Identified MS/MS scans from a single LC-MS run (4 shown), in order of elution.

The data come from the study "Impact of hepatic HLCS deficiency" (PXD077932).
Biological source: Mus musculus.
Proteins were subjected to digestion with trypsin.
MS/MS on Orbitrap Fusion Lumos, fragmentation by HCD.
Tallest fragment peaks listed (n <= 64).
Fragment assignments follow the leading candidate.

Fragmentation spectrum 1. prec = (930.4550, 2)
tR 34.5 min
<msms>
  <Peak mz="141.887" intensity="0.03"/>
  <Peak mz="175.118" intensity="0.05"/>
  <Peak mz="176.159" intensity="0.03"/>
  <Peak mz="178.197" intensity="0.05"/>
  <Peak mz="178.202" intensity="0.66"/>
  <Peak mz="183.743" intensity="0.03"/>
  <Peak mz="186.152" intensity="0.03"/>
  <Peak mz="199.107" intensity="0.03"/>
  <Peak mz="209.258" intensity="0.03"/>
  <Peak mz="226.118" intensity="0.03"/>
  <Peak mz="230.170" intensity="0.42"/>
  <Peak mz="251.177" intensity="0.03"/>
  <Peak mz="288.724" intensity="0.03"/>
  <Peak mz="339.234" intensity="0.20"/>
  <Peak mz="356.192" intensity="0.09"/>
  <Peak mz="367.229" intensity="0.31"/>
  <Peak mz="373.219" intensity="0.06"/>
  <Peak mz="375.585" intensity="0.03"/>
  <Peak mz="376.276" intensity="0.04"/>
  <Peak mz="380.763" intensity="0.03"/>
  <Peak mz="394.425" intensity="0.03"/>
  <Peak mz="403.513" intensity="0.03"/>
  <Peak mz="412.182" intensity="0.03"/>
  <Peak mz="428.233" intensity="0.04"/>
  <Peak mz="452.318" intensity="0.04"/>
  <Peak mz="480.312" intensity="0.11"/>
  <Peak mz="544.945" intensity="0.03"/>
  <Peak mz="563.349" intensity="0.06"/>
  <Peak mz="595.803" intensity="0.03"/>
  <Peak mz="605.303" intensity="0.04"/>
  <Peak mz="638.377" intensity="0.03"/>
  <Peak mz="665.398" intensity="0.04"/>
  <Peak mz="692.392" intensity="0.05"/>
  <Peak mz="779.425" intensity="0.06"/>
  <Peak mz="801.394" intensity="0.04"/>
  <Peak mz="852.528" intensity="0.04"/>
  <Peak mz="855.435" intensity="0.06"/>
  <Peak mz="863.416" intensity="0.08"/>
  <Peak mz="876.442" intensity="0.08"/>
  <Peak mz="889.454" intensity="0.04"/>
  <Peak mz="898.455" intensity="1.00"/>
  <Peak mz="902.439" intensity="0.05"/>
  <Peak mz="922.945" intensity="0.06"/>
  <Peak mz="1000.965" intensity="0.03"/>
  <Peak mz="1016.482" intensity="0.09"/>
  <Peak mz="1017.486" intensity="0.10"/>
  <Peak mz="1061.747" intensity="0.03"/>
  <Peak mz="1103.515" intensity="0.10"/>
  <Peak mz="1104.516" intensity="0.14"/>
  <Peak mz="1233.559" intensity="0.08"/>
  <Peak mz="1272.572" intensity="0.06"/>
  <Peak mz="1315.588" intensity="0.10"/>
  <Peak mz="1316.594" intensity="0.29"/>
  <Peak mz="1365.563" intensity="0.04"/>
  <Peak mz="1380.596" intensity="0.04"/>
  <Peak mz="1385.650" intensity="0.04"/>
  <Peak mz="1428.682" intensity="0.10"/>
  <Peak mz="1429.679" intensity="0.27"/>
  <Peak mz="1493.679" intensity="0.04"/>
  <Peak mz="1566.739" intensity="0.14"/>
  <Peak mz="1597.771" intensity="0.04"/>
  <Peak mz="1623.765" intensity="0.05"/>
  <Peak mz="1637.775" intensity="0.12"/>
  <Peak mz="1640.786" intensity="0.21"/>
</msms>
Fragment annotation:
175.12 → y1
230.17 → cleaved tag
339.23 → a1
356.19 → y3-NH3
367.23 → b1
373.22 → y3
452.32 → a2
480.31 → b2
563.35 → b3-CH4SO
605.30 → y5
692.39 → b4-CH4SO
779.43 → b5-CH4SO
1016.48 → y9
1017.49 → y9 isotope
1103.52 → y10
1104.52 → y10 isotope
1315.59 → y12-CH4SO
1316.59 → y12-CH4SO isotope
1428.68 → y13-CH4SO
1429.68 → y13-CH4SO isotope
Proposed sequence: [TMT6plex]-HLM[Oxidation]ESPANEMTPTR picked at isotope +1 99%
Monoisotopic mass: 1857.8916 Da
Explained intensity: 42%

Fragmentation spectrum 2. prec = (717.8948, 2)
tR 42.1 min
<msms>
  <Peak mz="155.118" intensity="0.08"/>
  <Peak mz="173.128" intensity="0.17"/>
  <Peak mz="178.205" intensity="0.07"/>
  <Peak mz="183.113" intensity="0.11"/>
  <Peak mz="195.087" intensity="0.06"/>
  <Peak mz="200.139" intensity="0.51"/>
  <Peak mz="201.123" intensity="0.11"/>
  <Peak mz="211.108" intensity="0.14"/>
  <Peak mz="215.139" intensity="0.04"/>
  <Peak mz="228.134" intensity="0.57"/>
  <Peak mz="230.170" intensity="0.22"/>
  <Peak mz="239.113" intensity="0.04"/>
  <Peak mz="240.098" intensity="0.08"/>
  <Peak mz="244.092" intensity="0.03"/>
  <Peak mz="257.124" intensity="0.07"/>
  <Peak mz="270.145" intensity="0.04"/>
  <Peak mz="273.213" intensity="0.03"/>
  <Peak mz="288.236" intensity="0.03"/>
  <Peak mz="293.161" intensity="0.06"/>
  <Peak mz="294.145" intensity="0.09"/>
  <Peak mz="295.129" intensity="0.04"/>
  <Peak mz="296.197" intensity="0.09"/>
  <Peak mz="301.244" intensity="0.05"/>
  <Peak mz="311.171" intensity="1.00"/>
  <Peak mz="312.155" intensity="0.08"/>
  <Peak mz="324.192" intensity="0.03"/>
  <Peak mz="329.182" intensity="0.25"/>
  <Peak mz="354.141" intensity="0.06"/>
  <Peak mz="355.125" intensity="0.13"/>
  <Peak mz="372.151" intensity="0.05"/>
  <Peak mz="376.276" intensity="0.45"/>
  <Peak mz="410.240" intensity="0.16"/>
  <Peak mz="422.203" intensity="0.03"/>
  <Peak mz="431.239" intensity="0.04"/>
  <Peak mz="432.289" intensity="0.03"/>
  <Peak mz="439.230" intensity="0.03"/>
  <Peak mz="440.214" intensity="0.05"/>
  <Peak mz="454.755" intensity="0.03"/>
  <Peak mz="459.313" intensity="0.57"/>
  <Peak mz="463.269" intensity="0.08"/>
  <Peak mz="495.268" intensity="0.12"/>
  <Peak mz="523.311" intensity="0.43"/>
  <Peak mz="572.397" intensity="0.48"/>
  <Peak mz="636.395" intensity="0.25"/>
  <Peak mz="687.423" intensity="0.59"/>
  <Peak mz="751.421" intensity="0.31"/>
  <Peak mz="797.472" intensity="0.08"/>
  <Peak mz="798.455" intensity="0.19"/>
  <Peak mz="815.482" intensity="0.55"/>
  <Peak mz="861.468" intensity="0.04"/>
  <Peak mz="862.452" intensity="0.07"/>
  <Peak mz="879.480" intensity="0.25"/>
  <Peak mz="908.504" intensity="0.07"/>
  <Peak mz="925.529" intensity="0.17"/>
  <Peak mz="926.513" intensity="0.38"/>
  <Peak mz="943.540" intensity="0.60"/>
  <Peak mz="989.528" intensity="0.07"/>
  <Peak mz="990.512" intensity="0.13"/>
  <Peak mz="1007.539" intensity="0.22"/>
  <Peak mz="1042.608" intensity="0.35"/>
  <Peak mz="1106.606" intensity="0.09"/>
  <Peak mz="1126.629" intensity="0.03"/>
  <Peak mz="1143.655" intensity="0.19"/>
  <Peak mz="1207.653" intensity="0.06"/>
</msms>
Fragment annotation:
173.13 → int. TV-CO
183.11 → int. TV-H2O
200.14 → a2
201.12 → int. TV
211.11 → b2-NH3
215.14 → int. LT
228.13 → b2
230.17 → cleaved tag
244.09 → int. QD
257.12 → int. QQ
311.17 → b3-H2O
312.16 → b3-NH3
329.18 → b3
372.15 → int. QQD
376.28 → y1
410.24 → b4-H2O
431.24 → y5-H2O(2+)
459.31 → y2-CH4SO
495.27 → y6-H2O(2+)
523.31 → y2
572.40 → y3-CH4SO
636.40 → y3
687.42 → y4-CH4SO
751.42 → y4
815.48 → y5-CH4SO
861.47 → y5-H2O
862.45 → y5-NH3
879.48 → y5
943.54 → y6-CH4SO
989.53 → y6-H2O
990.51 → y6-NH3
1007.54 → y6
1042.61 → y7-CH4SO
1106.61 → y7
1143.66 → y8-CH4SO
1207.65 → y8
Proposed sequence: NLTVQQDIM[Oxidation]K[TMT6plex] 99%
Monoisotopic mass: 1433.7751 Da
Explained intensity: 81%

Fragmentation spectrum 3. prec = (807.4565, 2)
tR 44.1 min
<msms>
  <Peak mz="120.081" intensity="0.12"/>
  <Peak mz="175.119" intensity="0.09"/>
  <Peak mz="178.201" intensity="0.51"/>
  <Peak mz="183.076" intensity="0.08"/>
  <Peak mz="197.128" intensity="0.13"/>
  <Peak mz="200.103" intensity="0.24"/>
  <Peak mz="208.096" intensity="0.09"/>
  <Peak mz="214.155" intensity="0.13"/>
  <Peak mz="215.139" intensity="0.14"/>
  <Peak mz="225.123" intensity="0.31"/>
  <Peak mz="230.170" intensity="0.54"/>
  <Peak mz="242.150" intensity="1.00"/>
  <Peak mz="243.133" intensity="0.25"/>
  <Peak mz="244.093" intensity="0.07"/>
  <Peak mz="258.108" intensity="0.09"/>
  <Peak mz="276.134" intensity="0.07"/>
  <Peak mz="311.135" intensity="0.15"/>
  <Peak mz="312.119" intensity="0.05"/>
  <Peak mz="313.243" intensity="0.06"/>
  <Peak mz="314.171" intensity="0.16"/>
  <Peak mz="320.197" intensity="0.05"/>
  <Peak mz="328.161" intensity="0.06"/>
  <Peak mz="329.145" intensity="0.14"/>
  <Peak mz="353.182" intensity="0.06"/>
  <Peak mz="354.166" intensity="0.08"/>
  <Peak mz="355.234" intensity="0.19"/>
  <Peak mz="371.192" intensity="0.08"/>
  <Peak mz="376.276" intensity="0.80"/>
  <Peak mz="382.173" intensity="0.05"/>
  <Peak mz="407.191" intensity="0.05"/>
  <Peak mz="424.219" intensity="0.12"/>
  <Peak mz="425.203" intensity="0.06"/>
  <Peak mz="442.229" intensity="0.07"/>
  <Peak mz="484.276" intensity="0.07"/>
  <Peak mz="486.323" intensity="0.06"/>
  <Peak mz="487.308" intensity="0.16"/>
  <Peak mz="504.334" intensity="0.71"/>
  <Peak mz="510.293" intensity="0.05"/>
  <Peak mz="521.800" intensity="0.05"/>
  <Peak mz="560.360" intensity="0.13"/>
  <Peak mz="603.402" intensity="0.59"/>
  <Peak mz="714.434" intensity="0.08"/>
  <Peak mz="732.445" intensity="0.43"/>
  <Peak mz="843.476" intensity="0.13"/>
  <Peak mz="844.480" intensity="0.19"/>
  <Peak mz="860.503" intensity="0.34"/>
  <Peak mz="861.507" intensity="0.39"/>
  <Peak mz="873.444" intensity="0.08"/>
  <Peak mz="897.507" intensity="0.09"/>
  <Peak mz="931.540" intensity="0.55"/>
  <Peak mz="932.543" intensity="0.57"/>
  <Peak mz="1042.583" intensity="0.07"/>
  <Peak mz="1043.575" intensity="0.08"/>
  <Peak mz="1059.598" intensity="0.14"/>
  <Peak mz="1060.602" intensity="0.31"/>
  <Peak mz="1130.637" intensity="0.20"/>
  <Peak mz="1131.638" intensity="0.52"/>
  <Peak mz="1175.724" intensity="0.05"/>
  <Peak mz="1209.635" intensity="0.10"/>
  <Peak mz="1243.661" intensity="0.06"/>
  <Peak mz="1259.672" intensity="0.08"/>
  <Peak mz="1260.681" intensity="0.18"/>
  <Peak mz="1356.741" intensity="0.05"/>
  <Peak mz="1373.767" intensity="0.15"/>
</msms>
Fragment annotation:
200.10 → int. AQ
214.16 → a2
215.14 → int. LE-CO
225.12 → b2-NH3
230.17 → cleaved tag
242.15 → b2
243.13 → int. LE
258.11 → int. QE
311.14 → int. EAQ-H2O
314.17 → int. LEA
328.16 → int. QAQ
329.15 → int. EAQ
353.18 → int. QLE-H2O
355.23 → b3
371.19 → int. QLE
376.28 → y1
442.23 → int. QLEA
484.28 → b4
486.32 → y2-H2O
487.31 → y2-NH3
504.33 → y2
603.40 → y3
714.43 → y4-H2O
732.45 → y4
843.48 → y5-NH3
860.50 → y5
931.54 → y6
932.54 → y6 isotope
1059.60 → y7
1130.64 → y8
1259.67 → y9
Proposed sequence: LQLEAQAQEVQK[TMT6plex] 99%
Monoisotopic mass: 1612.8987 Da
Explained intensity: 67%

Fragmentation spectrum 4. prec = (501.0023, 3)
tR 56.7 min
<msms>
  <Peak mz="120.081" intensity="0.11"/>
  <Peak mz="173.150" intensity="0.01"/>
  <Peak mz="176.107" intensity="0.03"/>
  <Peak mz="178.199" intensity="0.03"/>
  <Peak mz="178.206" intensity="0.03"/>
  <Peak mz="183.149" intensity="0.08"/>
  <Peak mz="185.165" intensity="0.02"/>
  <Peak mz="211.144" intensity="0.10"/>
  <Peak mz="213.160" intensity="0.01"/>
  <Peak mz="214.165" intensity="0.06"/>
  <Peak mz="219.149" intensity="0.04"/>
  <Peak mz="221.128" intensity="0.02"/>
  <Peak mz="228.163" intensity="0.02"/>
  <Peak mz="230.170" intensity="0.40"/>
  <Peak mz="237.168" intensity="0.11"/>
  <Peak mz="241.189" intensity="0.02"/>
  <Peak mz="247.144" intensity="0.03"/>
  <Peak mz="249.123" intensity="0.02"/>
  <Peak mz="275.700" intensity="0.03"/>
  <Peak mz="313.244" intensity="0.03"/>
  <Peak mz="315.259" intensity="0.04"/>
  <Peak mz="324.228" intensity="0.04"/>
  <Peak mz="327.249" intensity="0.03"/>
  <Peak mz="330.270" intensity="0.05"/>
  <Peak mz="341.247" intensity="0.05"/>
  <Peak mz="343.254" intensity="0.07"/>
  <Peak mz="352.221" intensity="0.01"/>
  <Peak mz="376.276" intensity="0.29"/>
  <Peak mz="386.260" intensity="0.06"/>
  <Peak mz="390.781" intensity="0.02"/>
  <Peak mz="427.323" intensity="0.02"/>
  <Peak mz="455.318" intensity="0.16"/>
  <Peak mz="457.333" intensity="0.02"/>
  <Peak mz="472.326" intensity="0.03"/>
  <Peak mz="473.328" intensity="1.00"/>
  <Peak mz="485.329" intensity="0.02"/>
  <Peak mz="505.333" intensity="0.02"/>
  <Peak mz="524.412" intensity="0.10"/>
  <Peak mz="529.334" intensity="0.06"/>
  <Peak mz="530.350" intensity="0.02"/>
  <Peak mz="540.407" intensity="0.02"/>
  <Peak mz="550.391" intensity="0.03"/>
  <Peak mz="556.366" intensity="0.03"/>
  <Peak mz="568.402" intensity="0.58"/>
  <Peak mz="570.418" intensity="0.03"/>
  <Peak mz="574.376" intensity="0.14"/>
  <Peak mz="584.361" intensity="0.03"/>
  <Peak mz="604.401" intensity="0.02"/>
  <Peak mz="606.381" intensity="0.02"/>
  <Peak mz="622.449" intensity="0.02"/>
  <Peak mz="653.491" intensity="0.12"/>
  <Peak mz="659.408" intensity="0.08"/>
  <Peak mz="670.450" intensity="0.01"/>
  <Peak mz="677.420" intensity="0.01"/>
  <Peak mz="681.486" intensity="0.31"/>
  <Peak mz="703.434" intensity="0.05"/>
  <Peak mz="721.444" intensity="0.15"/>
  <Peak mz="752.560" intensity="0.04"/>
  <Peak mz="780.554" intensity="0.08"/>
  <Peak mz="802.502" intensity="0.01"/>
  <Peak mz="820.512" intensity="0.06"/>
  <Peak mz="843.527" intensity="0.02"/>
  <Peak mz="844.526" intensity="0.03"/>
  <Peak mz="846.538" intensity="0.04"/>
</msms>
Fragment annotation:
120.08 → imm. F
183.15 → int. PL-CO
185.17 → int. IV-CO
211.14 → int. PL
213.16 → int. IV
219.15 → int. VF-CO
221.13 → int. FT-CO
228.16 → b2(2+)
230.17 → cleaved tag
237.17 → y2(2+)
247.14 → int. VF
249.12 → int. FT
275.70 → b3-H2O(2+)
324.23 → int. PLI
330.27 → a1
341.25 → b4(2+)
352.22 → y4-H2O(2+)
376.28 → y1
390.78 → b5(2+)
427.32 → a2
455.32 → b2
473.33 → y2
540.41 → a3
550.39 → b3-H2O
556.37 → y3-H2O
568.40 → b3
574.38 → y3
653.49 → a4
681.49 → b4
703.43 → y4-H2O
721.44 → y4
752.56 → a5
780.55 → b5
802.50 → y5-H2O
820.51 → y5
Proposed sequence: K[TMT6plex]PLIVFTPK[TMT6plex] 95%
Monoisotopic mass: 1499.9845 Da
Explained intensity: 81%